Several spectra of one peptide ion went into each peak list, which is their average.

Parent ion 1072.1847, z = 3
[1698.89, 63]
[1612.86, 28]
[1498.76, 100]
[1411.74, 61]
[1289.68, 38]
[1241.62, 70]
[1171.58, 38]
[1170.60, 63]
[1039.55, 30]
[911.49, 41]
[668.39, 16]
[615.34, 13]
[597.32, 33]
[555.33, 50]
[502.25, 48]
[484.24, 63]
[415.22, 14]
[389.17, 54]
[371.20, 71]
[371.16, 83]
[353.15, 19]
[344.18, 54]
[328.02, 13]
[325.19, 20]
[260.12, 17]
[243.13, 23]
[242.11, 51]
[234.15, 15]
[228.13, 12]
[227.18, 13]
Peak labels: 234.15: y2, 371.20: y3, 555.33: y5, 911.49: y8, 1039.55: y9, 1170.60: y10, 1241.62: y11, 1411.74: y13, 1498.76: y14, 1698.89: y16, 260.12: b3, 389.17: b4, 502.25: b5, 615.34: b6, 242.11: b3-H2O, 371.16: b4-H2O, 484.24: b5-H2O, 597.32: b6-H2O, 227.18: internal-LL, 243.13: internal-EL, 344.18: internal-TEL, 415.22: internal-ATEL, 1171.58: y10 M+1
Proposed peptide: SATELLAYCNETGYSLSGLAMQNELALHSK, firm
Mods: none; Molecular formula: C138H220N36O48S2; Share of listed intensity explained: 88%; From protein: L-serine dehydratase 1 (sdaA, P16095); Residues: 173-202; Taxon: Escherichia coli

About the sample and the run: The sample analysed here came from Escherichia coli. Method used for fragmentation: HCD.